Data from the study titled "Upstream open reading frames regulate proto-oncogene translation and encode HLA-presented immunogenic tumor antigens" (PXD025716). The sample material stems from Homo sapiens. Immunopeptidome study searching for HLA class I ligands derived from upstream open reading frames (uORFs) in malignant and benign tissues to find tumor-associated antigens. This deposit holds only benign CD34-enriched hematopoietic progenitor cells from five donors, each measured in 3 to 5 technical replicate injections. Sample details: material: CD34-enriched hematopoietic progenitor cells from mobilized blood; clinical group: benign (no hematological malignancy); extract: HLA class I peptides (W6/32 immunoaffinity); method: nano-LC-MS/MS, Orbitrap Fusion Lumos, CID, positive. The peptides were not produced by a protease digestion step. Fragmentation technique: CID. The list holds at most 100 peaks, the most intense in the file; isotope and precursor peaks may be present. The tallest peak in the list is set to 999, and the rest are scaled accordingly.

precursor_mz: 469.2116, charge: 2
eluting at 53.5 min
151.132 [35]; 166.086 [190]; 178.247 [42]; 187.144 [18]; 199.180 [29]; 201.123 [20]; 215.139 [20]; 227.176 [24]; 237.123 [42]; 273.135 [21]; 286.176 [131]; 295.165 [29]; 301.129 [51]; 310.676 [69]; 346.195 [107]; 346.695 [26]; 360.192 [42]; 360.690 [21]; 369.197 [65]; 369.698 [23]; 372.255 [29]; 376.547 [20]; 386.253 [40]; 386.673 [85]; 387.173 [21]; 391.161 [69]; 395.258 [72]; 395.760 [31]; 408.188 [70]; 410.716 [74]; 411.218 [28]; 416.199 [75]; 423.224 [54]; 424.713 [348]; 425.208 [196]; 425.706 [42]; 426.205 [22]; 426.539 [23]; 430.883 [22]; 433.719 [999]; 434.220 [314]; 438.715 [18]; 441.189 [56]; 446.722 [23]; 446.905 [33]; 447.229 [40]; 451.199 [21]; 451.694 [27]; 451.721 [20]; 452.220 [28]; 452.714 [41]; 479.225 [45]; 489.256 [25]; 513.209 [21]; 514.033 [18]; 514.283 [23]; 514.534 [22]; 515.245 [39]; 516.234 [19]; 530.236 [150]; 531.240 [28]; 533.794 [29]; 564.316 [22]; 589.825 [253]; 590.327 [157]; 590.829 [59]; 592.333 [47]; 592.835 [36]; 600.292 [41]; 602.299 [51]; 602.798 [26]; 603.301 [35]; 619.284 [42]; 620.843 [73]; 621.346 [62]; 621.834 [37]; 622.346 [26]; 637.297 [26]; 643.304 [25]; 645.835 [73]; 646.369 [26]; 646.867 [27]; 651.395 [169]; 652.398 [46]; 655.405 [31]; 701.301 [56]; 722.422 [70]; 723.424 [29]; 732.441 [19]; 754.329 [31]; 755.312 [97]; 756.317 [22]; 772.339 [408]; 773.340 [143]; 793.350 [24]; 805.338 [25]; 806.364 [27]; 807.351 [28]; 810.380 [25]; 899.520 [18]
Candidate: NWSAAGNAF [almost certain]
Modifications: none
Chemical formula: C42H56N12O13
Calculated monoisotopic mass: 936.4090 Da
Precursor mass error: -0.4 ppm
Backbone bonds with an ion: 5 of 8
Precursor neutral mass: 936.409 Da
Stretches of unproven order: N1-W2, S3-A4, G6-N7
Peak identities:
| m/z | ion |
|---|---|
| 166.09 | y1 |
| 237.12 | y2 |
| 273.14 | a2 |
| 301.13 | b2 |
| 391.16 | y4-NH3 |
| 408.19 | y4 |
| 441.19 | b4-H2O |
| 479.23 | y5 |
| 513.21 | b5-NH3 |
| 530.24 | b5 |
| 531.24 | b5 13C |
| 619.28 | y7-H2O |
| 637.30 | y7 |
| 701.30 | b7 |
| 754.33 | b8-H2O |
| 755.31 | b8-NH3 |
| 756.32 | b8-NH3 13C |
| 772.34 | b8 |
| 773.34 | b8 13C |